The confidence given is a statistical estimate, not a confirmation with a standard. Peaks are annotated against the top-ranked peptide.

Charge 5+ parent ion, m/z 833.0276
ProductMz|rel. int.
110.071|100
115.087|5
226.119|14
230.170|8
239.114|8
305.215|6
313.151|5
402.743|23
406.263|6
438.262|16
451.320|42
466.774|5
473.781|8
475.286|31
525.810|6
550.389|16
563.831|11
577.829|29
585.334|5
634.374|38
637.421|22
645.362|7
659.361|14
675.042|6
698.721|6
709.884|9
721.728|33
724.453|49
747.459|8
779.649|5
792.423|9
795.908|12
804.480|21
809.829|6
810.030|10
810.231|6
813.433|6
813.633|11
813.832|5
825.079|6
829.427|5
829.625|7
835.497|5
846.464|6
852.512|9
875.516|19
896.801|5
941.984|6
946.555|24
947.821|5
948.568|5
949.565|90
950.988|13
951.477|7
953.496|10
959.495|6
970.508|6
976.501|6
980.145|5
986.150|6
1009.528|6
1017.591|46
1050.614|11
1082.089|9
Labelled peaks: y1 +K(+304.21) (451.32), y2 +V (550.39), y3 +S (637.42), y4 +S (724.45), y5 +Q (852.51), y6 +P (949.57), y6++ (475.29), y7 +T (1050.61), y7++ (525.81), y15++ (950.99), b1 +(+304.21)-T (406.26), b3 +ID (634.37), b4 +L (747.46), b5 +G (804.48), b6 +A (875.52), b7 +A (946.56), b8 +A (1017.59), b9++ +H (577.83), b10++ +Y (659.36), b11++ +T (709.88), b13++ +GD (795.91), b14+++ +K(+304.21) (675.04), b15+++ +A (698.72), b18+++ +S(+79.97)PD (825.08), y6-NH3++ (466.77), y8-H2O++ (585.33), y15-H2O++ (941.98), b16-H3PO4++ (1082.09), parent-H3PO4^5 (813.43), parent-H2O^5 (829.43), parent-NH3^5 (829.63), internal-PQ (226.12), internal-TH (239.11), internal-PQS (313.15), H immonium (110.07), whole tag (305.22), parent-H3PO4^5 M+1 (813.63), parent-H3PO4^5 M+2 (813.83)
Potential peptides:
1. (+304.21)-TIDLGAAAHYTGDK(+304.21)AS(+79.97)PDQNASTHTPQSSVK(+304.21), probability 0.95
Formula: C157[13C]21H286N43[15N]6O62P; Mass error: +0.5 ppm; Share of listed intensity explained: 76%; Cleavages seen: 22 of 30; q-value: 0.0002; Protein's organism: Homo sapiens; Neutral mass: 4160.102 Da; Residues whose order the peaks leave open: I2-D3, G12-D13, P17-D18, Q19-H24

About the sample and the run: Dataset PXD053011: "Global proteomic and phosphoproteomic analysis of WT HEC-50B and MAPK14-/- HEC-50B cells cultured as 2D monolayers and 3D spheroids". Source organism: Homo sapiens. The sample: strain: HEC-50B; material: cells; time: 12 days culture; extract: phosphopeptides (Fe-NTA enrichment); mixed conditions: wild type and MAPK14 knockout, 2D monolayer and 3D spheroid; fraction: 3. Digestion protease: trypsin. Instrument = Orbitrap Exploris 480; fragmentation = HCD.